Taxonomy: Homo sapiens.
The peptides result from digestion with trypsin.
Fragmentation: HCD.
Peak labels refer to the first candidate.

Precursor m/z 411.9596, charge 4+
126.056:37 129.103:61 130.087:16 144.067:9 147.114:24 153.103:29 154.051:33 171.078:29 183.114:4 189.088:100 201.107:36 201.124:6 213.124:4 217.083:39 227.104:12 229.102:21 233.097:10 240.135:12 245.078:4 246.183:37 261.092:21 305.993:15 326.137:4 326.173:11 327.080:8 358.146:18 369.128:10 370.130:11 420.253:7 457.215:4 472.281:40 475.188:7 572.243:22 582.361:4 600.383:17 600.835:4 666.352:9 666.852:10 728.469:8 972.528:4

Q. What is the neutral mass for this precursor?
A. In daltons, 1643.809, from (m/z − 1.00728) × 4.

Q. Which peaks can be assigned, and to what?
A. 147.114 y1 | 246.183 y2 | 472.281 y4 | 600.383 y5 | 728.469 y6 | 972.528 y8 | 600.835 y10²⁺ | 666.352 y11²⁺ | 217.083 b2 | 129.103 y1-H2O | 130.087 y1-NH3 | 582.361 y5-H2O | 420.253 y7-H2O²⁺ | 189.088 a2 | 201.107 internal-PM-CO | 227.104 internal-EP | 229.102 internal-PM | 233.097 internal-ME-CO | 245.078 internal-DE | 261.092 internal-ME | 326.173 internal-PEV | 358.146 internal-EPM | 457.215 internal-PMEV | 475.188 internal-MEVD | 572.243 internal-PMEVD | 666.852 y11²⁺ M+1

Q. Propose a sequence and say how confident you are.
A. SEPMEVDEKKPEVK (0.99)

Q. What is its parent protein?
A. CREB-binding protein (CREBBP, Q92793), residues 1043 to 1056.

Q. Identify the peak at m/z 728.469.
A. It is y6 at m/z 728.469: the last 6 residues (KKPEVK), charge 1+.

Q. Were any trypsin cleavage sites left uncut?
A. Number missed: 1, directly after K9.

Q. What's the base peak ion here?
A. The ion a2 gives the peak at m/z 189.088; it corresponds to the first 2 residues (SE), charge 1+, minus CO.